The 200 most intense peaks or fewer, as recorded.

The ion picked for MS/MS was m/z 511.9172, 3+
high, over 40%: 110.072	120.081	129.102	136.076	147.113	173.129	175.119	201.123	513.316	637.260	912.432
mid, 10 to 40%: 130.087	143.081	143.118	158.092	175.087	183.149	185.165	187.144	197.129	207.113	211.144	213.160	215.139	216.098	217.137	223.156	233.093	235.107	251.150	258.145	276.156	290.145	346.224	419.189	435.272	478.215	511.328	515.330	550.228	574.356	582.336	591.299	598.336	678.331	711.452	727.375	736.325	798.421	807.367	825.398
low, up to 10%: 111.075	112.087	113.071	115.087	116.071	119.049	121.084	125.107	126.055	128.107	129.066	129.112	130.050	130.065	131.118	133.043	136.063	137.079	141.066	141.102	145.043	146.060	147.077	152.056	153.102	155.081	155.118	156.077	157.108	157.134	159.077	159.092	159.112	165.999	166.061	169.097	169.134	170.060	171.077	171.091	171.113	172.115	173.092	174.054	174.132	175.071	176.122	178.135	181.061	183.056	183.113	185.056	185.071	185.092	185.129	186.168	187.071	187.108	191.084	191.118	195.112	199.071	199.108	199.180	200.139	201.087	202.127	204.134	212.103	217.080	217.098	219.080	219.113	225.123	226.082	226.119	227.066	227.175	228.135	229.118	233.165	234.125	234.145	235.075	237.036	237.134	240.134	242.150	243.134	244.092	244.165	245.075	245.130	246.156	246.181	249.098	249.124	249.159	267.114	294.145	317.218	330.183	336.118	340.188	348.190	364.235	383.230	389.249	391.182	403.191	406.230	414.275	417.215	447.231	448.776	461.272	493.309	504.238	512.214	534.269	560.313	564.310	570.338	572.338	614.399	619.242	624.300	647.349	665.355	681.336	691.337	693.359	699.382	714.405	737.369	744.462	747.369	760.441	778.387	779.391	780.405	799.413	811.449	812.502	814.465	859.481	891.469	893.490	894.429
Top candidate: HLLAYEAVSMEDR
Reliability: 0.99
Calculated monoisotopic mass: 1532.7293 Da | Share of listed intensity explained: 27% | Backbone bonds with an ion: 11 of 12 | Precursor neutral mass: 1532.730 Da | Order taken from the database: H1-L2
Annotated peaks: immonium H (110.072), immonium H iso1 (111.075), immonium R-NH3 (112.087), immonium R (129.112), immonium Y (136.076), immonium Y iso1 (137.079), y1-H2O (157.108), y1-NH3 (158.092), y1 (175.119), y1 iso1 (176.122), a2 (223.156), int AVS-H2O (240.134), b2 (251.150), int AVS (258.145), y2 (290.145), b3-H2O (346.224), int LAY (348.190), b3 (364.235), y3 (419.189), b4 (435.272), y4 (550.228), a5 (570.338), b5 (598.336), y5-H2O (619.242), y5 (637.260), a6 (699.382), b6 (727.375), y6 (736.325), b7-H2O (780.405), b7 (798.421), y7 (807.367)

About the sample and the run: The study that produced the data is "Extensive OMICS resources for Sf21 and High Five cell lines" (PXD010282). Species in the dataset: Spodoptera frugiperda and Trichoplusia ni. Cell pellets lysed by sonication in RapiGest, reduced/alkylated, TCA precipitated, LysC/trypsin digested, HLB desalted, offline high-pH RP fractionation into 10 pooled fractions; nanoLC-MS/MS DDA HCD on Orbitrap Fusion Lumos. Sample details: strain: Sf21; material: cells; extract: tryptic peptides, high pH reversed-phase prefractionated; method: MaxQuant Andromeda peak list, HCD FTMS. Proteins were cut into peptides with trypsin. These are deconvoluted peaks, so an ion of higher charge, the precursor included, can appear at its 1+ m/z.